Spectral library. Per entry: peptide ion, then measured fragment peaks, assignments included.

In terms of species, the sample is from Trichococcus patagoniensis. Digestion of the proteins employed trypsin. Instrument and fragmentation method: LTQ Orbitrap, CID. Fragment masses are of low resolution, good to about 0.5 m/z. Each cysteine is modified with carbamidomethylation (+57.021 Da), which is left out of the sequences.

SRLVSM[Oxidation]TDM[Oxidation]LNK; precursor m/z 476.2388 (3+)
148.1	15	?
149.2	8	?
170.8	10	?
172.1	19	?
175.2	35	?
178.4	7	?
187.8	6	y3^2
204.1	6	?
214.8	6	?
225.7	8	?
233.1	9	?
244.1	11	b2
247.5	9	?
251.8	27	?
274.3	12	?
275.4	19	?
278.4	8	?
311.5	12	?
312.2	9	?
312.8	7	?
318.2	7	?
322.6	20	?
330.2	5	?
348.3	15	?
357.6	15	?
360.2	12	?
363.0	16	?
363.8	13	?
369.1	18	y6^2
383.4	10	?
387.0	9	?
389.0	9	?
391.2	14	?
395.1	17	?
405.4	15	?
418.6	12	?
420.5	12	?
425.9	7	?
429.2	9	?
430.9	56	?
432.3	26	?
433.3	6	?
434.4	28	?
438.3	7	b4-18
440.1	11	?
443.1	34	y7^2
444.8	12	?
448.0	22	?
449.0	61	?
453.6	37	b8^2
456.4	15	b4
457.7	6	?
458.4	28	?
459.4	18	?
462.2	6	?
464.2	100	?
465.0	37	?
466.2	6	?
467.0	64	?
480.8	18	?
482.4	9	?
492.4	9	?
493.9	14	?
502.0	8	?
507.2	17	?
518.6	35	?
519.2	13	?
525.0	9	?
542.9	20	?
543.7	6	?
599.1	7	?
600.2	27	?
622.8	19	?
634.2	18	?
635.1	7	?
636.1	17	?
641.0	11	b11^2
664.3	10	?
700.8	6	?
701.4	9	?
705.8	21	?
707.2	23	?
723.5	17	?
737.4	52	y6
742.8	24	?
748.5	8	?
749.3	10	?
776.4	50	?
777.7	7	?
782.6	12	?
793.4	6	?
794.1	7	?
794.9	7	?
795.5	13	?
819.5	10	?
831.4	10	?
834.7	10	?
851.8	12	?
888.3	6	?
928.6	35	?
Confidence: 95%